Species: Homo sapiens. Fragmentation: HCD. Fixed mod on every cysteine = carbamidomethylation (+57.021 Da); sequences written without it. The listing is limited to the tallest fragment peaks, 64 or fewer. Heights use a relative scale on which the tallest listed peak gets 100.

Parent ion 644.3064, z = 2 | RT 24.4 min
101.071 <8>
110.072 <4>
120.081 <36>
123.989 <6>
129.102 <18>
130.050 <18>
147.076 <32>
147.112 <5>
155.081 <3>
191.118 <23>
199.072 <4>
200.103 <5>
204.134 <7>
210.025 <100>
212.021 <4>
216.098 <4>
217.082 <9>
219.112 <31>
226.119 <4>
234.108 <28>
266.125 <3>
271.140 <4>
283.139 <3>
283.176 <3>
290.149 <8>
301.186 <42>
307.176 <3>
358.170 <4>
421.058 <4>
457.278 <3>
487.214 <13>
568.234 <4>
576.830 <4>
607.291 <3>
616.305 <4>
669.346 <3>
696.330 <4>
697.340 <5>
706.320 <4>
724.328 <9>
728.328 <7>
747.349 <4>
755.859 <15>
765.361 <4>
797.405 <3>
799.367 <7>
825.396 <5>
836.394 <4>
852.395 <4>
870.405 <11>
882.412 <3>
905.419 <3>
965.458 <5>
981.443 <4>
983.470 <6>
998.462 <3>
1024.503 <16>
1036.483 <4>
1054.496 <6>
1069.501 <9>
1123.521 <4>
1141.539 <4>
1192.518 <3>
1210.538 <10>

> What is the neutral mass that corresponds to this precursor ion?
A neutral mass of 1286.598 Da follows from (m/z − 1.00728) × 2.

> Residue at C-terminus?
Q, that is, glutamine.

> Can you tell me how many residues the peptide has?
13 residues.

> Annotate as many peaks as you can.
147.076 (y1 +Q), 234.108 (y2 +S), 728.328 (y7), 799.367 (y8 +A), 870.405 (y9 +A), 998.462 (y10 +Q), 1069.501 (y11 +A), 219.112 (b2 +FA), 290.149 (b3 +A), 697.340 (b7), 825.396 (b8 +Q), 882.412 (b9 +G), 983.470 (b10 +T), 1054.496 (b11 +A), 1141.539 (b12 +S), 130.050 (y1-NH3), 216.098 (y2-H2O), 217.082 (y2-NH3), 852.395 (y9-H2O), 981.443 (y10-NH3), 965.458 (b10-H2O), 1123.521 (b12-H2O), 191.118 (a2), 669.346 (a7), 797.405 (a8), 200.103 (int(AQ)), 266.125 (int(HQ)), 271.140 (int(AAQ)), 358.170 (int(QGTA)), 101.071 (Q immonium), 110.072 (H immonium), 120.081 (F immonium)

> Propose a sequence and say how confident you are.
* FAAQAAHQGTASQ | 99%

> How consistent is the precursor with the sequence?
The mass error is -1.6 ppm, as the calculated m/z is 644.3075.

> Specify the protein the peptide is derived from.
Copine-1 (CPNE1, Q99829), residues 401 to 413.

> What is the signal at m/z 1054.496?
For m/z 1054.496, the assignment is b11: the first 11 residues (FAAQAAHQGTA), charge 1+.